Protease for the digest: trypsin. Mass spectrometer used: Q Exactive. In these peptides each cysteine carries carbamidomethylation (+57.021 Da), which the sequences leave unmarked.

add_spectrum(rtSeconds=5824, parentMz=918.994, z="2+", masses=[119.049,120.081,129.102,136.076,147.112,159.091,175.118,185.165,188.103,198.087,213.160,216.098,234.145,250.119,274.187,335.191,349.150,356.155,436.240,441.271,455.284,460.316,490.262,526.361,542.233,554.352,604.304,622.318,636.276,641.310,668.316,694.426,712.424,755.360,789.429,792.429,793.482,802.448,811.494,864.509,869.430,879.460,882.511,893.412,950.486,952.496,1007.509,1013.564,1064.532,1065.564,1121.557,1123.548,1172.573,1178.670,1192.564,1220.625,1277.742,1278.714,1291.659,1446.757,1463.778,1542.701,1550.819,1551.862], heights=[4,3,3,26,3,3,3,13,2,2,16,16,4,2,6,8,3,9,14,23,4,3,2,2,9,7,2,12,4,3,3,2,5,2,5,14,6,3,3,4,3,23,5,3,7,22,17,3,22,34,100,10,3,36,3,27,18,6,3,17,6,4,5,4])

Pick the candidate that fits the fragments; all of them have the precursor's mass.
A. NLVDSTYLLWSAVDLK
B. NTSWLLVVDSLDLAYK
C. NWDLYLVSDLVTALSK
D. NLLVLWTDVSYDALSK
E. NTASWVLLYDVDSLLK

Candidate E: NTASWVLLYDVDSLLK.

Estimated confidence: 99%
Peak annotations: 147.112 (y1 +K), 460.316 (y4 +SLL), 789.429 (y7 +DVD), 952.496 (y8 +Y), 1065.564 (y9 +L), 1178.670 (y10 +L), 1277.742 (y11 +V), 1550.819 (y13 +SW), 216.098 (b2 +NT), 129.102 (y1-H2O), 802.448 (y14-H2O^2), 198.087 (b2-H2O), 356.155 (b4-H2O), 542.233 (b5-H2O), 641.310 (b6-H2O), 755.360 (b7-NH3), 188.103 (a2), 136.076 (Imm-Y), 159.091 (Imm-W)